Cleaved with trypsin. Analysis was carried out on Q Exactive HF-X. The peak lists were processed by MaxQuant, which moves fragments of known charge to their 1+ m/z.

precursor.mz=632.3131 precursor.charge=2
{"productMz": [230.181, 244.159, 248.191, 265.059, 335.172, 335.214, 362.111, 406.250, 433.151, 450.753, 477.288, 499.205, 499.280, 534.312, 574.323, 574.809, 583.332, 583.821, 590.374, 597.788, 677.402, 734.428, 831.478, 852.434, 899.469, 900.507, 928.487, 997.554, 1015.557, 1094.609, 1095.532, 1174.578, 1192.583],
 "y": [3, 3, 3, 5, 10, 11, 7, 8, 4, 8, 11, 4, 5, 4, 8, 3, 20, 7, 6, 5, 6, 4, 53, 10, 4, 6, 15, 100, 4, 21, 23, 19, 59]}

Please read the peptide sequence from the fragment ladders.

Charge 2+ and m/z 632.3131 put the neutral mass of the precursor at 1262.612 Da.

Start at 19.018 (water plus a proton) and follow the y series from the C-terminus:
y ion 335.214: +316.196 = an unassigned stretch
y ion 406.250: +71.036 = A
y ion 477.288: +71.038 = A
y ion 590.374: +113.086 = L/I
y ion 677.402: +87.028 = S
y ion 734.428: +57.026 = G
y ion 831.478: +97.050 = P
y ion 1095.532: +264.054 = an unassigned stretch
y ion 1192.583: +97.051 = P
MH+ minus the last y ion: 71.04 = A

Result: AP<gap 264.054>PGSLAA<gap 316.196>, incomplete where a mass is shown. L = Leu or Ile.

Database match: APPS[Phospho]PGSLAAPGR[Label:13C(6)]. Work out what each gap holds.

264.054 = PS[Phospho] (calculated 264.051)
316.196 = PGR[Label:13C(6)] (calculated 316.195)
Peptide mass: 1262.612 Da (calculated).

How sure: 0.99
Fragment assignments: 997.554 is y11-H3PO4, 1192.583 is y12, 831.478 is y9, 1095.532 is y11, 1094.609 is y12-H3PO4, 583.332 is precursor-H3PO4²⁺, 1174.578 is y12-H2O, 928.487 is b11-H3PO4, 335.214 is y3, 477.288 is y5, 335.172 is b4-H3PO4, 406.250 is y4, 450.753 is y10-H3PO4²⁺, 362.111 is internal PPS[Phospho], 590.374 is y6, 900.507 is y10-H3PO4, 677.402 is y7, 265.059 is internal PS[Phospho], 499.280 is y11-H3PO4²⁺, 734.428 is y8, 433.151 is b4